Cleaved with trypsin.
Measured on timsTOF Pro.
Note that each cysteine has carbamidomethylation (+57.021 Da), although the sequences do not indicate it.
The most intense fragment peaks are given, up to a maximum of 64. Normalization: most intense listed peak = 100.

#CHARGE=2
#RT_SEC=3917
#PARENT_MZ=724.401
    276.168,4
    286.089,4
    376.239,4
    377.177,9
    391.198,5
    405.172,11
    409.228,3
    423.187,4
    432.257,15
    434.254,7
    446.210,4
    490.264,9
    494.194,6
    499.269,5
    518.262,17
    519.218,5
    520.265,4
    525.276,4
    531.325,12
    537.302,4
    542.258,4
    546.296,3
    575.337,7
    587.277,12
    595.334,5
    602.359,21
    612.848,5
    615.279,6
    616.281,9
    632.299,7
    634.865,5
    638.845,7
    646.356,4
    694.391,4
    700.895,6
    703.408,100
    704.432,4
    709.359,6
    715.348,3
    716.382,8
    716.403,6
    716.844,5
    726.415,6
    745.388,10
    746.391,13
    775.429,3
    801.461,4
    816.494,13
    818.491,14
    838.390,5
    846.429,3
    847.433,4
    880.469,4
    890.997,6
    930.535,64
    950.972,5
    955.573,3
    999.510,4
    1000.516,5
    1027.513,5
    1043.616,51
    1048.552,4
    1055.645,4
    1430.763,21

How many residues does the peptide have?
14 amino acid residues.

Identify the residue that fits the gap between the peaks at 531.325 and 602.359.
A gap of 71.034 fits alanine (A), residue mass 71.037.

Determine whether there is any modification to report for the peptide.
Nope.

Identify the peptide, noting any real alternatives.
PGSYLNLTAVGVTR, firm

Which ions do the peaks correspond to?
276.168 [y(2)] | 432.257 [y(4)] | 531.325 [y(5)] | 602.359 [y(6)] | 703.408 [y(7)] | 816.494 [y(8)] | 930.535 [y(9)] | 1043.616 [y(10)] | 405.172 [b(4)] | 518.262 [b(5)] | 632.299 [b(6)] | 745.388 [b(7)] | 846.429 [b(8)] | 595.334 [y(11)-NH3²⁺] | 638.845 [y(12)-NH3²⁺] | 615.279 [b(6)-NH3] | 999.510 [b(10)-NH3] | 490.264 [a(5)] | 391.198 [YLN internal] | 847.433 [b(8) iso1]

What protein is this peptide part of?
Iron complex outermembrane recepter protein (SAMN05444388_101451, A0A1M5GK54), residues 222 to 235.

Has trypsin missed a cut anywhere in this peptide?
No.

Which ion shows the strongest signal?
m/z 703.408 is labelled y(7), which refers to the last 7 residues (TAVGVTR), charge 1+.